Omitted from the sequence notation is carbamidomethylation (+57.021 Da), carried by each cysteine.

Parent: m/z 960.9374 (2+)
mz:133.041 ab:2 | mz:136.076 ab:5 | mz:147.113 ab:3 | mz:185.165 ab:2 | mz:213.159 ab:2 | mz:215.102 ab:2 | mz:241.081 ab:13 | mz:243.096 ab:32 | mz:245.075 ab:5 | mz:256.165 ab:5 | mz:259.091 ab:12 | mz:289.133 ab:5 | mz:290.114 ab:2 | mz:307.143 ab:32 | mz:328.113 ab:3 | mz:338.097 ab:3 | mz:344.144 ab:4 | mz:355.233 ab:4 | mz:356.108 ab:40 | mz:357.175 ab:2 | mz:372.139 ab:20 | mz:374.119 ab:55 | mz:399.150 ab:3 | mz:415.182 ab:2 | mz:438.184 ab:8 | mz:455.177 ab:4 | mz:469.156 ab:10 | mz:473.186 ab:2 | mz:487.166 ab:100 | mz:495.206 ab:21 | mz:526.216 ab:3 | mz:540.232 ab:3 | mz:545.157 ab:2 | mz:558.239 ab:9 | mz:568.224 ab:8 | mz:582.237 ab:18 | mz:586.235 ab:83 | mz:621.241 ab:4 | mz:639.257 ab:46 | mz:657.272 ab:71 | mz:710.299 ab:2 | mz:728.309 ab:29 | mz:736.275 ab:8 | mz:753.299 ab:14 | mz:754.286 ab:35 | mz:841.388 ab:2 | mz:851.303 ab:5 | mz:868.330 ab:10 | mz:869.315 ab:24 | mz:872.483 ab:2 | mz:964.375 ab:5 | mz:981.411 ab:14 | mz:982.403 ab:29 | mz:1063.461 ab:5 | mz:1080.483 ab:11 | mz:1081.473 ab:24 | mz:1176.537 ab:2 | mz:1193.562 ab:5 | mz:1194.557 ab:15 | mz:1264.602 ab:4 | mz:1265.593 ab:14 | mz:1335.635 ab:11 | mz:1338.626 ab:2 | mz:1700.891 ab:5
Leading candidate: (+42.01)-AEEDVAALVIDNGSGMCK - 99%
Formula: C78H129N21O31S2
Monoisotopic mass: 1919.8605 Da
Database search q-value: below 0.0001
Neutral mass: 1919.860 Da
Labelled peaks: 133.041 = imm(C(cam)), 147.113 = y1, 185.165 = internal LV-CO, 213.159 = internal LV, 215.102 = a2, 241.081 = internal EE-H2O, 243.096 = b2, 245.075 = internal ED, 256.165 = internal AAL, 259.091 = internal EE, 289.133 = y2-H2O, 290.114 = y2-NH3, 307.143 = y2, 344.144 = a3, 355.233 = internal VAAL, 356.108 = internal EED-H2O, 357.175 = internal DVAA, 372.139 = b3, 374.119 = internal EED, 415.182 = internal EDVA, 438.184 = y3, 469.156 = b4-H2O, 473.186 = internal EEDV, 487.166 = b4, 495.206 = y4, 558.239 = a5, 568.224 = b5-H2O, 582.237 = y5, 586.235 = b5, 621.241 = y6-H2O, 639.257 = y6, 657.272 = b6, 710.299 = b7-H2O, 728.309 = b7, 736.275 = y7-NH3, 753.299 = y7, 841.388 = b8, 851.303 = y8-NH3, 868.330 = y8, 981.411 = y9, 1063.461 = y10-NH3, 1080.483 = y10, 1176.537 = y11-NH3, 1193.562 = y11, 1264.602 = y12, 1265.593 = b12-NH3, 1335.635 = y13

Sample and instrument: Organism of origin: Schistosoma mansoni. Sample details: material: male head; time: adult, 45 days after mouse infection; sex: male. Digest: trypsin.